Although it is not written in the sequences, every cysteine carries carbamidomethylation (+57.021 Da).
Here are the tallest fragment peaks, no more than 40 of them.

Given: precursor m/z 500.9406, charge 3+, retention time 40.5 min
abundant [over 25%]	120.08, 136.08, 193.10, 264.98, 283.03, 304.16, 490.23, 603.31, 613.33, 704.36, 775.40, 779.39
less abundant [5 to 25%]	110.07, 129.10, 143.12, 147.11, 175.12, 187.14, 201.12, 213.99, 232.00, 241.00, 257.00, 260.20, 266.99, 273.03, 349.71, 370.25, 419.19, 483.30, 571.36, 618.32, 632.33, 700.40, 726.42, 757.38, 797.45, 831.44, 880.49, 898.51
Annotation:
ion	m/z
y1	175.12
y2	304.16
y3	419.19
y4	490.23
y5	603.31
y6	704.36
y7	775.40
b3	370.25
b5	613.33
b6	726.42
b7	797.45
b8	898.51
y7-18	757.38
b8-18	880.49
Candidate: KQLQDIATLADQ[Deamidated]R
Confidence in the match: 99%
Chemical formula: C63H109N19O23; Matched intensity: 45%; Protein match: Importin-7 (IPO7, O95373); Protein positions: 990-1002; Taxon: Homo sapiens; Order not fixed by the main ion series: K1-L3, Q4-D5

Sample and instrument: Source species: Homo sapiens. Digested with trypsin. The method of fragmentation was HCD.